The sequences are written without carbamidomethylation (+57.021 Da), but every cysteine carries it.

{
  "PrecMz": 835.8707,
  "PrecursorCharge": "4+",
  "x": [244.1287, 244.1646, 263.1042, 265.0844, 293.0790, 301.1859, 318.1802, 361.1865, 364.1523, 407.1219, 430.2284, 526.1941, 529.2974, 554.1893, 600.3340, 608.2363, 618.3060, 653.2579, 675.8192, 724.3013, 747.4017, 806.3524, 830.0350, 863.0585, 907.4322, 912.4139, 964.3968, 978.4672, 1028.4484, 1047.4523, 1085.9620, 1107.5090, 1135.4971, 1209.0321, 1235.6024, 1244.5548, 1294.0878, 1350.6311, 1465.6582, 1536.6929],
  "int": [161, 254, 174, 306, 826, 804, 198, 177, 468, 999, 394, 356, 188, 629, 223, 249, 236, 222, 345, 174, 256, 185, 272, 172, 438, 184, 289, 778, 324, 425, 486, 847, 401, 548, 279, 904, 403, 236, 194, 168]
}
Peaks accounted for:
y2 +PK	244.1646
y3 +G	301.1859
y4 +E	430.2284
y5 +V	529.2974
y6 +A	600.3340
y7 +F	747.4017
y8 +C	907.4322
y9 +A	978.4672
y10 +E	1107.5090
y11 +K	1235.6024
y11++	618.3060
y12 +D	1350.6311
y12++	675.8192
y13 +D	1465.6582
y14 +A	1536.6929
y17++ +CCA	964.3968
y18++ +K	1028.4484
y19++ +D	1085.9620
y20++ +V	1135.4971
y21++ +F	1209.0321
y21+++	806.3524
y22++ +A	1244.5548
y22+++	830.0350
y23++ +V	1294.0878
y23+++	863.0585
y27+++	1047.4523
b3 +TVM[Dioxidation]	364.1523
internal DK	244.1287
internal VM[Dioxidation]	263.1042
internal M[Dioxidation]E-CO	265.0844
internal M[Dioxidation]E	293.0790
internal FVA	318.1802
internal NFV	361.1865
internal M[Dioxidation]EN	407.1219
internal M[Dioxidation]ENF	554.1893
Leading candidate: TVM[Dioxidation]ENFVAFVDKCCAADDKEACFAVEGPK [high]
Modified residues: dioxidation on M3
Precursor error: -0.6 ppm
Explained intensity: 92%
Source protein: Albumin (ALB, P02769)
Position in protein: 569-597
Species: Bos taurus

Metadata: Species in the dataset: Aedes aegypti and Dengue virus. Proteins were cut into peptides with trypsin.